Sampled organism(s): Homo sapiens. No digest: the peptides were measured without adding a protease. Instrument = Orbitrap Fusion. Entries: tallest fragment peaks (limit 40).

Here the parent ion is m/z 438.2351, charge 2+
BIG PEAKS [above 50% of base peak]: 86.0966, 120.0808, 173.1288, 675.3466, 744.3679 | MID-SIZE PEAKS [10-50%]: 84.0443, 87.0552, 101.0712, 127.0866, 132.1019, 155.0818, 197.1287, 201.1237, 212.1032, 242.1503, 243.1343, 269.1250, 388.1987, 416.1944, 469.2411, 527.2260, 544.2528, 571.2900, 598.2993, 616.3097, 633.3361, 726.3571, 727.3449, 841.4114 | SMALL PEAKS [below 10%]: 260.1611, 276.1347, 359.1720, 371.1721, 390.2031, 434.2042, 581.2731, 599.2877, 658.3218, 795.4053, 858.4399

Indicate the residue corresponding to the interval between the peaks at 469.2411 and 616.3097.
The difference is 147.0686, which corresponds to phenylalanine (F), residue mass 147.0684.

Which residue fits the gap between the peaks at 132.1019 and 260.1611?
The separation is 128.0592, consistent with glutamine (Q) at residue mass 128.0586.

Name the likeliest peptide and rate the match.
SIGPNFQL
Posterior probability: 98%

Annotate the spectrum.
a2 = 173.13 | Imm-L/I = 86.10 | Imm-F = 120.08 | y6 = 675.35 | b7 = 744.37 | y1 = 132.10 | Imm-Q-NH3 = 84.04 | b6 = 616.31 | b7-NH3 = 727.34 | b2 = 201.12 | b5 = 469.24 | internal-GPN = 269.13 | Imm-N = 87.06 | y2-NH3 = 243.13 | internal-PN = 212.10 | internal-GPNF = 416.19 | internal-GP-CO = 127.09 | y2-H2O = 242.15 | b7-H2O = 726.36 | b6-H2O = 598.30 | internal-GP = 155.08 | Imm-Q = 101.07 | y6-NH3 = 658.32 | internal-FQ = 276.13 | b6-NH3 = 599.29 | y3-NH3 = 390.20 | internal-PNF = 359.17 | y2 = 260.16

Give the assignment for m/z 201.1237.
The identity of the m/z 201.1237 peak is b2: the first 2 residues (SI), charge 1+.

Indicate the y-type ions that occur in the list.
y1, y2 and y6.

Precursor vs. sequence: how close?
Expected m/z 438.2347; deviation +0.9 ppm.